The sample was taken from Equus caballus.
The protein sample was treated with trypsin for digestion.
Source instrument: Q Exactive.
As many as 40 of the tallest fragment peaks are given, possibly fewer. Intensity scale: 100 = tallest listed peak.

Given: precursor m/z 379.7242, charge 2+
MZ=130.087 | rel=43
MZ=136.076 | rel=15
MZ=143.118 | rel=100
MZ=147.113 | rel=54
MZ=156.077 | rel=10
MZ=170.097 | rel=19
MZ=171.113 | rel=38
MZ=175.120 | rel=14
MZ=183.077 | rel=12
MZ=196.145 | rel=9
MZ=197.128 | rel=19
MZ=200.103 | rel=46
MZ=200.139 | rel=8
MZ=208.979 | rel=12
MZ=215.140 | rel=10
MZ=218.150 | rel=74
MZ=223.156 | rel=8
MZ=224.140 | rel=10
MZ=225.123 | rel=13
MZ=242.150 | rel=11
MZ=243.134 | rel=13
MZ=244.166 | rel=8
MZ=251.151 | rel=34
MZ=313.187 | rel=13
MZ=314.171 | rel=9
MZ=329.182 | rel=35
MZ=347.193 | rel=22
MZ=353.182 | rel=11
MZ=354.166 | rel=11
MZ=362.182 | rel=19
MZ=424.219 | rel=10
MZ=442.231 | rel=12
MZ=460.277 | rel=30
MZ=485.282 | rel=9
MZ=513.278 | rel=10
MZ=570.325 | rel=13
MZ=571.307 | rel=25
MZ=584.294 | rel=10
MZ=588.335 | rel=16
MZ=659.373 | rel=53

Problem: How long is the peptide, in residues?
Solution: 7 residues.

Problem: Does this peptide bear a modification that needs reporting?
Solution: Nope.

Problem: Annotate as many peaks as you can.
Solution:
y1-17	130.087
a2	143.118
y1	147.113
b2	171.113
internal-AQ	200.103
y2-18	200.139
internal-LE-28	215.140
y2	218.150
internal-LE-18	225.123
internal-QL	242.150
internal-LE	243.134
internal-AQL	313.187
internal-LEA	314.171
y3-18	329.182
y3	347.193
internal-AQLE	442.231
y4	460.277
y5-18	570.325
y5-17	571.307
y5	588.335
y6	659.373

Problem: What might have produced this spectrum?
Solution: VAQLEAK
Probability correct: 0.99

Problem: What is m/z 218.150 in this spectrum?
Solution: m/z 218.150: y2, the last 2 residues (AK), charge 1+.

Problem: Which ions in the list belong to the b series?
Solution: b2.